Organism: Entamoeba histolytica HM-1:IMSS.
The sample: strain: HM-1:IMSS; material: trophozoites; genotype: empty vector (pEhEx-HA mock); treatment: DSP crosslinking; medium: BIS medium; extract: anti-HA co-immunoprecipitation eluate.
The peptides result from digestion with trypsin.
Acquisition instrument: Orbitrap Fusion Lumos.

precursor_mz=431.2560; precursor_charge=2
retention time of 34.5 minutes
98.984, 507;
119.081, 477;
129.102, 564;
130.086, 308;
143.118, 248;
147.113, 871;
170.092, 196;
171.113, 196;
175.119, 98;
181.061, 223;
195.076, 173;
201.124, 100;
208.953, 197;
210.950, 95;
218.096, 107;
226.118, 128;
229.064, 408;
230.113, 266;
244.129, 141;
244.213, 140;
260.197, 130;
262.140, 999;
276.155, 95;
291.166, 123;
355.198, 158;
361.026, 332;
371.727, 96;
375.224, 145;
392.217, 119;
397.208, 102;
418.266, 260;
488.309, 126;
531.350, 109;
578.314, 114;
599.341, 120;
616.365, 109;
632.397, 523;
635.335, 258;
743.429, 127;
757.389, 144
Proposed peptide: TQTISALK
How sure: confident, 99%
Chemical formula: C37H68N10O13
Theoretical neutral mass: 860.4967 Da
Precursor mass error: +0.8 ppm
Protein: Proteasome regulatory subunit, putative (EHI_182600, C4LV41)
Species: Entamoeba histolytica
Observed mass: 860.497 Da
Residues whose order the peaks leave open: T1-Q2, S5-A6
Assigned peaks:
147.113	y1
260.197	y2
418.266	y4
531.350	y5
632.397	y6
230.113	b2
129.102	y1-18
130.086	y1-17
201.124	y4-17^2+
743.429	y7-17
371.727	y7-18^2+